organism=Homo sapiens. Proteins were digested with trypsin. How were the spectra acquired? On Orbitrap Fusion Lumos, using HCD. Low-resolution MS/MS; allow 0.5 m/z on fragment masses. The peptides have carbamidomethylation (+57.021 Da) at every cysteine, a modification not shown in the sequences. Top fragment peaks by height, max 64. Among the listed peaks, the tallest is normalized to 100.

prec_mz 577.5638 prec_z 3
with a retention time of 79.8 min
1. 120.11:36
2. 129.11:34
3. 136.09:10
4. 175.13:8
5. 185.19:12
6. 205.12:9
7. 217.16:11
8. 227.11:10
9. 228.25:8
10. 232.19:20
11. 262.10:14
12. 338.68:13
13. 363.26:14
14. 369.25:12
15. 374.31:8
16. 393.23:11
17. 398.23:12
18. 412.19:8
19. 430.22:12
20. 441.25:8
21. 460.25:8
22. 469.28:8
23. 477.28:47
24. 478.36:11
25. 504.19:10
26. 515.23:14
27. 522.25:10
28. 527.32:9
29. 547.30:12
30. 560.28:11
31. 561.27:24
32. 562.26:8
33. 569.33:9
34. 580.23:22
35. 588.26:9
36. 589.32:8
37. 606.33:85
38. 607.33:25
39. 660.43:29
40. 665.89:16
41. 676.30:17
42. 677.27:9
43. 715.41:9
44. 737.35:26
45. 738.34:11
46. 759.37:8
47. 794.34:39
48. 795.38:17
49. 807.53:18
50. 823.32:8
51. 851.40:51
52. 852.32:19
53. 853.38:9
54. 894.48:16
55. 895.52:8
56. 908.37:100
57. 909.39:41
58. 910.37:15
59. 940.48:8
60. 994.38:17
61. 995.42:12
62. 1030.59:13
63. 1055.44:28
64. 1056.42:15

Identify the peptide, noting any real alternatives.
M[Oxidation]GGMEGPFGGGMENMGR
How sure: 0.98

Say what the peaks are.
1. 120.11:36 [imm(F)]
2. 129.11:34 [unknown]
3. 136.09:10 [unknown]
4. 175.13:8 [y1]
5. 185.19:12 [unknown]
6. 205.12:9 [b2]
7. 217.16:11 [unknown]
8. 227.11:10 [unknown]
9. 228.25:8 [unknown]
10. 232.19:20 [y2]
11. 262.10:14 [b3]
12. 338.68:13 [unknown]
13. 363.26:14 [y3]
14. 369.25:12 [y6^2+]
15. 374.31:8 [unknown]
16. 393.23:11 [b4]
17. 398.23:12 [unknown]
18. 412.19:8 [b8^2+]
19. 430.22:12 [unknown]
20. 441.25:8 [unknown]
21. 460.25:8 [y4-17 or b10-18^2+]
22. 469.28:8 [b10^2+]
23. 477.28:47 [y4]
24. 478.36:11 [y4 M+1]
25. 504.19:10 [b5-18]
26. 515.23:14 [unknown]
27. 522.25:10 [b5]
28. 527.32:9 [unknown]
29. 547.30:12 [unknown]
30. 560.28:11 [unknown]
31. 561.27:24 [b6-18]
32. 562.26:8 [b6-18 M+1]
33. 569.33:9 [unknown]
34. 580.23:22 [unknown]
35. 588.26:9 [y5-18]
36. 589.32:8 [unknown]
37. 606.33:85 [y5]
38. 607.33:25 [y5 M+1]
39. 660.43:29 [unknown]
40. 665.89:16 [unknown]
41. 676.30:17 [b7]
42. 677.27:9 [b7 M+1]
43. 715.41:9 [unknown]
44. 737.35:26 [y6]
45. 738.34:11 [y6 M+1]
46. 759.37:8 [unknown]
47. 794.34:39 [y7]
48. 795.38:17 [y7 M+1]
49. 807.53:18 [unknown]
50. 823.32:8 [b8]
51. 851.40:51 [y8]
52. 852.32:19 [y8 M+1]
53. 853.38:9 [unknown]
54. 894.48:16 [unknown]
55. 895.52:8 [unknown]
56. 908.37:100 [y9]
57. 909.39:41 [y9 M+1]
58. 910.37:15 [unknown]
59. 940.48:8 [unknown]
60. 994.38:17 [b11]
61. 995.42:12 [b11 M+1]
62. 1030.59:13 [unknown]
63. 1055.44:28 [y10]
64. 1056.42:15 [y10 M+1]

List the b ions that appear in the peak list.
b2, b3, b4, b5, b7, b8, b10 and b11.

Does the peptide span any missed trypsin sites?
Zero missed sites.